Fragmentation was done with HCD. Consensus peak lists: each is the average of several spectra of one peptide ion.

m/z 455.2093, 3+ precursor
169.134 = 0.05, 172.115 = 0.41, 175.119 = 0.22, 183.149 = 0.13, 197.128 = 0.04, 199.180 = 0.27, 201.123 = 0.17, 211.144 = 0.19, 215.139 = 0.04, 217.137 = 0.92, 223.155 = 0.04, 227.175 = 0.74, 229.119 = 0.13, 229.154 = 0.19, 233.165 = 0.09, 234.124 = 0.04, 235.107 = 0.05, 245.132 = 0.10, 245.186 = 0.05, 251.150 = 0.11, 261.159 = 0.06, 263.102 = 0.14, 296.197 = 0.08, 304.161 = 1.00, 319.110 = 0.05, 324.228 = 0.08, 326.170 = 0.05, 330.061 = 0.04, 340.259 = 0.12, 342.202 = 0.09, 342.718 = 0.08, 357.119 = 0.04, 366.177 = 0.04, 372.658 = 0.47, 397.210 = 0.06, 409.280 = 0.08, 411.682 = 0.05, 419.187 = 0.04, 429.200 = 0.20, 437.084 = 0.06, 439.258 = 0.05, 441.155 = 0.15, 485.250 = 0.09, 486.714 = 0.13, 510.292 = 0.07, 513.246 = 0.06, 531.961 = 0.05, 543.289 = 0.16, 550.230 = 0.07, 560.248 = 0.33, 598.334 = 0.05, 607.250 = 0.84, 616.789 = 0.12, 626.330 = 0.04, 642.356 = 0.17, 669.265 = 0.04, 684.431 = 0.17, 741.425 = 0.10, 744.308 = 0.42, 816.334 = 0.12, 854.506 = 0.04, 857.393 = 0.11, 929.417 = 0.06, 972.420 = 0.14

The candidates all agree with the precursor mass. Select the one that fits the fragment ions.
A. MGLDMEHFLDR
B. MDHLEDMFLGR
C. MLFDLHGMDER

Selected: C, MLFDLHGMDER. Ion types: b and y; matched: 2 for A, 2 for B and 14 for C.

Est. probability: 0.99
Ion assignments:
y2 304.161
a2 217.137
y5 607.250
y6^2 372.658
y6 744.308
y9^2 560.248
y1 175.119
y7^2 429.200
DL-28 internal 201.123
HGMD internal 441.155
FD internal 263.102
y8 972.420
DL internal 229.119
y8^2 486.714
y10^2 616.789
y7 857.393
LH internal 251.150
b2 245.132
LF-28 internal 233.165
y4 550.230
FDLH internal 513.246
LF internal 261.159
FD-28 internal 235.107
LH-28 internal 223.155
DLH internal 366.177
y3 419.187